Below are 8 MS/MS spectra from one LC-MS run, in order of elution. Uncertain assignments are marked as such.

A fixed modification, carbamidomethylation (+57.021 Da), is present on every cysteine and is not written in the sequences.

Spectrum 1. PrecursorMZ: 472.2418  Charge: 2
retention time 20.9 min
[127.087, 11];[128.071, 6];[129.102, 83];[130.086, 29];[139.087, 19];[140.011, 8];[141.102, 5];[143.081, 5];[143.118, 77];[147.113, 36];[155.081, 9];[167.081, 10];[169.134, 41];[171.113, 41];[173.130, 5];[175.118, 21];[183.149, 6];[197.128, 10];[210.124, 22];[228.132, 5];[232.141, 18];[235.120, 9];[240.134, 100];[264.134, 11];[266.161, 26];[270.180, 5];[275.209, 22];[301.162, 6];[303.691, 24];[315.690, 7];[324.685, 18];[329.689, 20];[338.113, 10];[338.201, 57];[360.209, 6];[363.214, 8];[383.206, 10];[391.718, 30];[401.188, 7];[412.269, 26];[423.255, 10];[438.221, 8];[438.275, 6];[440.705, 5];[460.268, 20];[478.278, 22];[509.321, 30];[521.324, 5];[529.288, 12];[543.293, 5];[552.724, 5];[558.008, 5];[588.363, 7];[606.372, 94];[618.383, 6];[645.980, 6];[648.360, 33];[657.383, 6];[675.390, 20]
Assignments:
* 129.102 = y1-18
* 130.086 = y1-17
* 143.118 = a2
* 147.113 = y1
* 171.113 = b2
* 235.120 = int(PH)
* 240.134 = b3-98
* 266.161 = int(HK)
* 275.209 = y2
* 303.691 = y5^2+
* 338.113 = b3
* 338.201 = y6-98^2+
* 363.214 = int(PHK)
* 412.269 = y3
* 423.255 = precursor-98^2+
* 460.268 = int(PPHK)
* 509.321 = y4
* 606.372 = y5
* 675.390 = y6-98
Putative IDs: {"GLS[Phospho]PPHKK": 0.99}
Precursor error: +0.2 ppm
Explained intensity: 61%
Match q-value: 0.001
Measured neutral mass: 942.469 Da
Order not fixed by the main ion series: G1-L2

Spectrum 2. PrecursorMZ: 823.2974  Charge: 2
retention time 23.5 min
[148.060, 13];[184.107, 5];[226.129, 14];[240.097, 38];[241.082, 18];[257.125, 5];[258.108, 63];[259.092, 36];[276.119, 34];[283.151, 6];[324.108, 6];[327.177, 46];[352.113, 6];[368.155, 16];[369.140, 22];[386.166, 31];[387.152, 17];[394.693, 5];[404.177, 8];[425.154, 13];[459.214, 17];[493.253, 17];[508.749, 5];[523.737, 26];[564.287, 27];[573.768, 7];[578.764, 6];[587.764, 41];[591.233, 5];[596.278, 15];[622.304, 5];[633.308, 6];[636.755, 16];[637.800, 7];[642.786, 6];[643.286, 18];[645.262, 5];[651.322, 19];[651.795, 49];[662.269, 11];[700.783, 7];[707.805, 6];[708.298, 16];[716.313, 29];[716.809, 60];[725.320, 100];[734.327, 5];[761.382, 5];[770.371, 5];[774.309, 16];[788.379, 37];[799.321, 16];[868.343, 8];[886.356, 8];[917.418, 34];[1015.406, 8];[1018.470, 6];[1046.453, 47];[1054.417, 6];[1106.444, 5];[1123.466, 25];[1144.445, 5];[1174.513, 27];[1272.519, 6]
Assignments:
* 148.060 = y1
* 226.129 = b2-98
* 258.108 = y2-18
* 259.092 = y2-17
* 276.119 = y2
* 324.108 = b2
* 327.177 = b3-98
* 386.166 = y3-18
* 387.152 = y3-17
* 404.177 = y3
* 425.154 = b3
* 591.233 = b5-18
* 636.755 = b11-98^2+
* 662.269 = y5
* 700.783 = b12-98^2+
* 774.309 = precursor-98^2+
* 799.321 = y6
* 868.343 = y7-98
* 886.356 = b8-98
* 1015.406 = b9-98
* 1123.466 = y10-98
* 1144.445 = b10-98
Putative IDs: {"S[Phospho]RTPSAS[Phospho]HEEQQE": 0.45, "S[Phospho]RTPS[Phospho]ASHEEQQE": 0.45}
Localization is not certain.
Measured neutral mass: 1644.580 Da

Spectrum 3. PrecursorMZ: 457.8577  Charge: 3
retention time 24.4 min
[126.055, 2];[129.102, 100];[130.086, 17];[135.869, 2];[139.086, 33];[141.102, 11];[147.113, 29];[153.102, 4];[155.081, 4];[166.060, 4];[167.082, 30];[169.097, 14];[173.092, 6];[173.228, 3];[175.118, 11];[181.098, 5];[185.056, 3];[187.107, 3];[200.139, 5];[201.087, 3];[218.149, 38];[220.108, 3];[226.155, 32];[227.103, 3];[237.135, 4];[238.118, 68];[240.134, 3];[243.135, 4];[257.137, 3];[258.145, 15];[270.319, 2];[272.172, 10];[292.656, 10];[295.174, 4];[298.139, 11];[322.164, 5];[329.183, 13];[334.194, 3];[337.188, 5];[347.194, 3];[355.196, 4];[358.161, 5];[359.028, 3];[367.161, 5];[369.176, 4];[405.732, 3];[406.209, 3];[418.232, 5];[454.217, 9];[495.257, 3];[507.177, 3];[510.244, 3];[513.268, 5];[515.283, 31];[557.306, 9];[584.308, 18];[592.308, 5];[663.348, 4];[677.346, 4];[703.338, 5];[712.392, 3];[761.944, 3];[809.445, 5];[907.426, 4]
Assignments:
* 129.102 = y1-18
* 130.086 = y1-17
* 141.102 = int(PA-28)
* 147.113 = y1
* 167.082 = b2-98
* 169.097 = int(PA)
* 173.092 = int(AE-28)
* 200.139 = y2-18
* 201.087 = int(AE)
* 218.149 = y2
* 226.155 = int(PK)
* 227.103 = int(EP)
* 238.118 = b3-98
* 258.145 = y5^2+
* 292.656 = y6-98^2+
* 298.139 = int(PAE)
* 329.183 = y3-18
* 337.188 = int(EPK-18)
* 347.194 = y3
* 355.196 = int(EPK)
* 367.161 = b4-98
* 369.176 = int(PAEA)
* 418.232 = y4
* 454.217 = y8^2+
* 515.283 = y5
* 584.308 = y6-98
* 592.308 = b6-98
* 712.392 = y7-98
* 809.445 = y8-98
* 907.426 = y8
Putative IDs: {"S[Phospho]PAEPKS[Phospho]PAEAK": 0.99}
Precursor error: -0.6 ppm
Explained intensity: 75%
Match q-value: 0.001
Measured neutral mass: 1370.551 Da
Order not fixed by the main ion series: S1-E4, P5-S7

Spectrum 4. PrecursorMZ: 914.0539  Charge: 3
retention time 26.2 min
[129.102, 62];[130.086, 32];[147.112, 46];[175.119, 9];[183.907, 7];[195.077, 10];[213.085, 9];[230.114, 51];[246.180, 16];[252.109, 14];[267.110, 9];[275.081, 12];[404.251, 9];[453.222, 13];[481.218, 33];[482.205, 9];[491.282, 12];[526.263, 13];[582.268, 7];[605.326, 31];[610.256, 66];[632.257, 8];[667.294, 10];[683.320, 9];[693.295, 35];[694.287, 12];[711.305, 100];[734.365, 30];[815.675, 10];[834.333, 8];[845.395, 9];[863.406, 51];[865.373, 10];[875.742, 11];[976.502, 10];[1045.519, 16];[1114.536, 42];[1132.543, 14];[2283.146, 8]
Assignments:
* 129.102 = y1-18
* 130.086 = y1-17
* 147.112 = y1
* 213.085 = b2-17
* 230.114 = b2
* 246.180 = y2
* 252.109 = int(NH)
* 267.110 = int(HE)
* 275.081 = int(NC)
* 404.251 = y4
* 453.222 = a4
* 481.218 = b4
* 491.282 = y5
* 526.263 = int(PGKEN)
* 605.326 = y6
* 610.256 = b5
* 693.295 = b6-18
* 694.287 = b6-17
* 711.305 = b6
* 734.365 = y7
* 845.395 = y8-18
* 863.406 = y8
* 865.373 = b8
* 976.502 = y9
* 1045.519 = y10-98
* 1132.543 = y11-98
Putative IDs: {"TQNHETPGKENCNSS[Phospho]IEENSGTVK": 0.75, "TQNHETPGKENCNS[Phospho]SIEENSGTVK": 0.25}
Localization is not certain.
Measured neutral mass: 2739.140 Da

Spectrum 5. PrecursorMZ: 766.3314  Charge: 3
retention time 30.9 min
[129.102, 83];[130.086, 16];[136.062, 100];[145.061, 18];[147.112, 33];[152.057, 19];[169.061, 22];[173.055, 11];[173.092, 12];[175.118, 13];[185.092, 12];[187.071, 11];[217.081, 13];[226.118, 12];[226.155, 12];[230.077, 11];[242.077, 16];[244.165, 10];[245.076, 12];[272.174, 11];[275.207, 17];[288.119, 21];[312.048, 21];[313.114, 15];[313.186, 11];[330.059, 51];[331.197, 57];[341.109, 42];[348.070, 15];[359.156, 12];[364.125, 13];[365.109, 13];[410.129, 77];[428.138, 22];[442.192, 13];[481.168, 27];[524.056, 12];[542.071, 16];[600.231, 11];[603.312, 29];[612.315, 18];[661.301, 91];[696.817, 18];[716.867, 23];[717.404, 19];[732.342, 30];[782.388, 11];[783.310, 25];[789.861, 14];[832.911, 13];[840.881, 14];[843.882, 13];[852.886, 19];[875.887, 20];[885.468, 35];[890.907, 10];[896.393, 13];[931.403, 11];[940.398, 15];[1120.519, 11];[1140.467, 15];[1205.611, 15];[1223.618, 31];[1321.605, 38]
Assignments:
* 129.102 = y1-18
* 130.086 = y1-17
* 147.112 = y1
* 169.061 = b2-18
* 187.071 = b2
* 230.077 = int(GDG)
* 288.119 = int(TDA)
* 313.186 = y3-18
* 331.197 = y3
* 341.109 = b4-18
* 359.156 = int(TDAA)
* 428.138 = b5-18
* 600.231 = b7-18
* 612.315 = y12-98^2+
* 661.301 = y12^2+
* 696.817 = y13^2+
* 732.342 = y14^2+
* 789.861 = y15^2+
* 885.468 = y8
* 890.907 = y17^2+
* 1223.618 = y12-98
* 1321.605 = y12
Putative IDs: {"EGDGSATTDAAPATS[Phospho]PKAEEPSK": 0.80, "EGDGSATTDAAPAT[Phospho]SPKAEEPSK": 0.10}
Localization is not certain.
Measured neutral mass: 2295.972 Da

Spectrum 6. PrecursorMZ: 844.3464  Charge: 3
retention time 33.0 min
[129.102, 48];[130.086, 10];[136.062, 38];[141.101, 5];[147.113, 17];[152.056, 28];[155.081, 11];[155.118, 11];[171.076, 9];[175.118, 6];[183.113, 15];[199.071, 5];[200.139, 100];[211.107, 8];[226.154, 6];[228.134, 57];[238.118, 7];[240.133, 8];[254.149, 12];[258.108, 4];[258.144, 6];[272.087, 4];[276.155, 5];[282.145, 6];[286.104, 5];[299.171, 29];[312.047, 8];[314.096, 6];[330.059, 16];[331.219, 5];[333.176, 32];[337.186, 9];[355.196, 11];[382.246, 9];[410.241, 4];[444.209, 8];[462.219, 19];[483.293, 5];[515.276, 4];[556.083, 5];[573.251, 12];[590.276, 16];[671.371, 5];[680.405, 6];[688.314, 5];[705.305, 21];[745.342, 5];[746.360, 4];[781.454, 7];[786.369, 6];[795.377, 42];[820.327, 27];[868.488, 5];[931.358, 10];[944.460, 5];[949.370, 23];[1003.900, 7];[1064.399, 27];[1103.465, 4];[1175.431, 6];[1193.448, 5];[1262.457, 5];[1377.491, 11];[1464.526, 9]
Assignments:
* 129.102 = y1-18
* 130.086 = y1-17
* 147.113 = y1
* 155.081 = int(PG)
* 200.139 = a2
* 211.107 = b2-17
* 226.154 = int(KP)
* 228.134 = b2
* 254.149 = b5-17^2+
* 258.108 = int(QE)
* 258.144 = y2-18
* 276.155 = y2
* 282.145 = b3-17
* 299.171 = b3
* 333.176 = y3
* 355.196 = int(PGVT)
* 382.246 = int(KPGV)
* 410.241 = b4-17
* 444.209 = y4-18
* 462.219 = y4
* 573.251 = y5-17
* 590.276 = y5
* 680.405 = b7
* 705.305 = y6
* 781.454 = b8
* 820.327 = y7
* 868.488 = b9
* 931.358 = y8-18
* 949.370 = y8
* 1003.900 = y19-98^2+
* 1064.399 = y9
* 1103.465 = y21-98^2+
* 1175.431 = y10-18
* 1193.448 = y10
* 1262.457 = y11-98
* 1377.491 = y12-98
* 1464.526 = y13-98
Putative IDs: {"NLAKPGVTSTSDS[Phospho]EDEDDQEGEK": 0.65, "NLAKPGVTSTS[Phospho]DSEDEDDQEGEK": 0.25}
Localization is not certain.
Measured neutral mass: 2530.017 Da

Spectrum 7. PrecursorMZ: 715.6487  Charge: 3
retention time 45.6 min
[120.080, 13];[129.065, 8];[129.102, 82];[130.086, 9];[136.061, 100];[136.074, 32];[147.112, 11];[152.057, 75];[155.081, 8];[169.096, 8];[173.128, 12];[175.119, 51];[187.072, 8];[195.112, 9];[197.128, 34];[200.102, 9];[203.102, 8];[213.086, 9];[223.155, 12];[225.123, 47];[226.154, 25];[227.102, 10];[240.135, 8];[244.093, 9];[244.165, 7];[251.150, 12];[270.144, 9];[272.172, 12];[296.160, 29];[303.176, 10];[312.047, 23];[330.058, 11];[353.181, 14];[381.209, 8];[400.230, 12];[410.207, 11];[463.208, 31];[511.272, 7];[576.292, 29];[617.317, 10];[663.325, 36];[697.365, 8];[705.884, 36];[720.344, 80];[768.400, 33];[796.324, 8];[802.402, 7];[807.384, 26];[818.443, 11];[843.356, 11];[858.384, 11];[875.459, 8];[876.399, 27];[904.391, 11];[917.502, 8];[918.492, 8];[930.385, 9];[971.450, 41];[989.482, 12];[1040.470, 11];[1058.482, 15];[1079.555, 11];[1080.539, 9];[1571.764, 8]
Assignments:
* 120.080 = immonium F
* 175.119 = y1
* 226.154 = b2
* 244.093 = int(EGG)
* 303.176 = y2
* 463.208 = y3
* 576.292 = y4
* 663.325 = y5
* 720.344 = y6
* 807.384 = y7
* 876.399 = y8-98
* 971.450 = b9
* 989.482 = y9-98
* 1040.470 = b10-18
* 1058.482 = b10
Putative IDs: {"KPPEFEGGESLS[Phospho]SGSLCQR": 0.98}
Precursor error: -0.1 ppm
Explained intensity: 33%
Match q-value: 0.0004
Measured neutral mass: 2143.924 Da
Order not fixed by the main ion series: K1-P2, P3-E9, L11-S12

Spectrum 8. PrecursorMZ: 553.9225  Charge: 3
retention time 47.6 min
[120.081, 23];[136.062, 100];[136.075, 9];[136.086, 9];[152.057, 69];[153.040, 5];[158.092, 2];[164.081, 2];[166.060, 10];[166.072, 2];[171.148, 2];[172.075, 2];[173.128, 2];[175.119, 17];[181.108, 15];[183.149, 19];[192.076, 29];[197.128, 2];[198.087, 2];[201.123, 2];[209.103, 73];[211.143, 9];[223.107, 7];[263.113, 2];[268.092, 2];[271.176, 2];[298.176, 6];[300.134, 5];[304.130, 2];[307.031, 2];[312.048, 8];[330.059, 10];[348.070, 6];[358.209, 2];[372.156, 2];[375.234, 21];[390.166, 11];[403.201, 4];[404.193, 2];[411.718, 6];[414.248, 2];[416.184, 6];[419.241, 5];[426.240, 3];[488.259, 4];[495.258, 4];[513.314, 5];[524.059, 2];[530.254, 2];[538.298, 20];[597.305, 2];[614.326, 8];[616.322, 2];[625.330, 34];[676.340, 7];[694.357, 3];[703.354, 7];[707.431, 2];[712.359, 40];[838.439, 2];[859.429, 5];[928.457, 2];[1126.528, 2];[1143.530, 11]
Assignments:
* 120.081 = immonium F
* 136.075 = immonium Y
* 158.092 = y1-17
* 173.128 = int(SI-28)
* 175.119 = y1
* 181.108 = a2
* 183.149 = int(PL-28)
* 201.123 = int(SI)
* 209.103 = b2
* 211.143 = int(PL)
* 271.176 = y2-17
* 358.209 = y3-17
* 375.234 = y3
* 419.241 = b4
* 488.259 = b5-98
* 538.298 = y4
* 616.322 = b6-98
* 625.330 = y5
* 694.357 = y6-18
* 703.354 = b7-98
* 712.359 = y6
* 859.429 = y7
* 928.457 = y8-18
Putative IDs: {"AHPLS[Phospho]QSFSSYSIR": 0.60, "AHPLSQS[Phospho]FSSYSIR": 0.40}
Localization is not certain.
Measured neutral mass: 1658.746 Da

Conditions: The sample derives from Mus musculus. The study tests whether the Src inhibitor peptide TAT-Cx43266-283 acts against lung cancer brain metastasis, using cancer stem cells from the murine LLC lung cancer line in vitro and as intracranial implants in immunocompetent mice. Phosphoproteomics of cells or brain tumour tissue was used to find signalling pathways changed by the peptide. The sample: extract: phosphopeptides (titanium dioxide enrichment). Enzyme used for proteolysis: trypsin. Instrument: Q Exactive.